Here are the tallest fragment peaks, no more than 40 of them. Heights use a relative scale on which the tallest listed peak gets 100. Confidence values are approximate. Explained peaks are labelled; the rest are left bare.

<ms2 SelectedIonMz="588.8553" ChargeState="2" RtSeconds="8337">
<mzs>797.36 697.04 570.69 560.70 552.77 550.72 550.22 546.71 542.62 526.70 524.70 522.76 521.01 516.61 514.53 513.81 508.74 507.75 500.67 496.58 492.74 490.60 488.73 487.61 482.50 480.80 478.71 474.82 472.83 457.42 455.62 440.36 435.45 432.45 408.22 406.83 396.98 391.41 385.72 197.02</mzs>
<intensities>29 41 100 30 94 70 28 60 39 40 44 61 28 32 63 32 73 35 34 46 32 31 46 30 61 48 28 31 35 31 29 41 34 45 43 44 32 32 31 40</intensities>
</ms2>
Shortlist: unidentified
Precursor neutral mass: 1175.696 Da

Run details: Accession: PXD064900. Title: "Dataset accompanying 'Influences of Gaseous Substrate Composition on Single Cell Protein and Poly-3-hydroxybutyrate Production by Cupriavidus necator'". Sample from Cupriavidus necator H16. Protein cleavage by trypsin. Instrument of acquisition: Orbitrap Fusion Lumos. Fragment m/z values are accurate only to about 0.5.